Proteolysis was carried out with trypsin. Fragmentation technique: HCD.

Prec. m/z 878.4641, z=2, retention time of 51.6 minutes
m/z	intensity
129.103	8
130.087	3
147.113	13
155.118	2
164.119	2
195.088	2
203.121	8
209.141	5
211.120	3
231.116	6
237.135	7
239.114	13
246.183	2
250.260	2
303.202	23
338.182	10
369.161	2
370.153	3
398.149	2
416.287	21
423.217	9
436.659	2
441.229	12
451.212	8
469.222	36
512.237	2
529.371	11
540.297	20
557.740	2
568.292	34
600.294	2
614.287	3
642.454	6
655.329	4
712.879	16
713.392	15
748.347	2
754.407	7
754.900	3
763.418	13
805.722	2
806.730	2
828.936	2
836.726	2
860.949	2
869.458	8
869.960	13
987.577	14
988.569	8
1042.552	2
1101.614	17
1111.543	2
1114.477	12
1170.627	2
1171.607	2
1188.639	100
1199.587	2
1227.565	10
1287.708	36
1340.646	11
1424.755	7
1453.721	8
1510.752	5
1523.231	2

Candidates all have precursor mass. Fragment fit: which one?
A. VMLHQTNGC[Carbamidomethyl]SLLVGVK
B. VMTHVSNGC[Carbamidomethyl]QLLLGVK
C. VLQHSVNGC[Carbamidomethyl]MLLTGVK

(B)
Matched b and y ion counts: 8 for A, 25 for B and 6 for C.

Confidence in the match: firm
Assigned peaks:
ion	m/z
y1-H2O	129.103
y1-NH3	130.087
y1	147.113
a2	203.121
int HV-CO	209.141
int TH-CO	211.120
b2	231.116
int HV	237.135
int TH	239.114
y2	246.183
y3	303.202
int THV	338.182
int MTH	370.153
y4	416.287
a4	441.229
b4-H2O	451.212
b4	469.222
y5	529.371
a5	540.297
b10(2+)	557.740
b5	568.292
b11(2+)	614.287
y6	642.454
b6	655.329
y13(2+)	712.879
y14-H2O(2+)	754.407
y14-NH3(2+)	754.900
y14(2+)	763.418
y15(2+)	828.936
prec-H2O(2+)	869.458
prec-NH3(2+)	869.960
y9	987.577
y10	1101.614
b10	1114.477
y11-H2O	1170.627
y11-NH3	1171.607
y11	1188.639
b11	1227.565
y12	1287.708
b12	1340.646
y13	1424.755
b13	1453.721
b14	1510.752